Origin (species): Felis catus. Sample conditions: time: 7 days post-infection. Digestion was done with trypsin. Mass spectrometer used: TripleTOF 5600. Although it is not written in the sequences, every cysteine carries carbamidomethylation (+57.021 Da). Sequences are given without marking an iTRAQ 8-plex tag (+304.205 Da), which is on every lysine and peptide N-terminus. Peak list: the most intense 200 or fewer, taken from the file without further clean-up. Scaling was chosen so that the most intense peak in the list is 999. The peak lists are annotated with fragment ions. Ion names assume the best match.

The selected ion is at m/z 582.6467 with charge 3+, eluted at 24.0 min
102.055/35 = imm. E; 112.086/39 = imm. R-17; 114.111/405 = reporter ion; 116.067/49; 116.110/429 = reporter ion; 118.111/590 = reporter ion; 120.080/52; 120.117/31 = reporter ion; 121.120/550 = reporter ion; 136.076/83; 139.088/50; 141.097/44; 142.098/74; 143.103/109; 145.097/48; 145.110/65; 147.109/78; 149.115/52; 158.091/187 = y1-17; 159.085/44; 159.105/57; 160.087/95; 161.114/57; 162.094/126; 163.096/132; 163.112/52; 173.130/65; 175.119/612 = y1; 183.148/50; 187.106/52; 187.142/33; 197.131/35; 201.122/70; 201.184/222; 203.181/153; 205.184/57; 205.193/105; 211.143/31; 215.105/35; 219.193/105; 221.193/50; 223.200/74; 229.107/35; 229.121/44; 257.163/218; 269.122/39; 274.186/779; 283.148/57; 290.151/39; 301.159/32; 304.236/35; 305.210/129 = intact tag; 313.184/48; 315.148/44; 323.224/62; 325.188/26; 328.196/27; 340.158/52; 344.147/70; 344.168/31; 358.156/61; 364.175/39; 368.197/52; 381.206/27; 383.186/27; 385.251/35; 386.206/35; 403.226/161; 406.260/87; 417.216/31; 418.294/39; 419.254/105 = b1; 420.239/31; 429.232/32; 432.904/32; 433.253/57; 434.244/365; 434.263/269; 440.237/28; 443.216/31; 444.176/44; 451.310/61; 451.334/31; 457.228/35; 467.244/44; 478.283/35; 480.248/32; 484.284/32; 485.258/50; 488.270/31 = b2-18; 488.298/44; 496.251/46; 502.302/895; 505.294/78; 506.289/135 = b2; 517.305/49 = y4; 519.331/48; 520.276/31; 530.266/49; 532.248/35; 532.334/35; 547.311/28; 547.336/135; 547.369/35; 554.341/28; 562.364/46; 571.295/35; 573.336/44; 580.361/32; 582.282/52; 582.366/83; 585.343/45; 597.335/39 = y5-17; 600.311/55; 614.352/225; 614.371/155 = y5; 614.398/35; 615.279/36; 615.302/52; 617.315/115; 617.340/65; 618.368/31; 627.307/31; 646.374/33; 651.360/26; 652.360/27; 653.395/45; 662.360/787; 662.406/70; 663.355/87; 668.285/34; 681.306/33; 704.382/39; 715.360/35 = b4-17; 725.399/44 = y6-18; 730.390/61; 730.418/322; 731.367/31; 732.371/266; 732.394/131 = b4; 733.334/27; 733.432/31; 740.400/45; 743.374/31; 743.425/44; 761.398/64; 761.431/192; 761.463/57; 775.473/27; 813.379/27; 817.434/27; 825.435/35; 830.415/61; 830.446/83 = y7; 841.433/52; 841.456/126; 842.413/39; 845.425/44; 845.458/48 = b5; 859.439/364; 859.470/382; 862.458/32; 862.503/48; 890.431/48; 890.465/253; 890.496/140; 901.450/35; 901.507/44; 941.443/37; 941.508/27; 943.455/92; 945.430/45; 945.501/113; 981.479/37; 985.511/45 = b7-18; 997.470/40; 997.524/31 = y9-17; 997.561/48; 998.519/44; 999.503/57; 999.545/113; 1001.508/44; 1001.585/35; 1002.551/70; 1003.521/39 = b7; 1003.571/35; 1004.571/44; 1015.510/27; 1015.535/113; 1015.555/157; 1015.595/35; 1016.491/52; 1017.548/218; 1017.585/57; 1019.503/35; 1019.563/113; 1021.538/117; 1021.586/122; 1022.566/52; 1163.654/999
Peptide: NSPELASEPLTQR - fairly confident, 90%
Modifications: only the fixed ones | Molecular formula: C67[13C]7H124N21[15N]O26 | Matched intensity: 20% | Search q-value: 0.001 | Protein: Gelsolin-like domain-containing protein (SVIL, A0ABI7ZHG3) | Protein positions: 309-321 | Order taken from the database: P3-E4, L10-Q12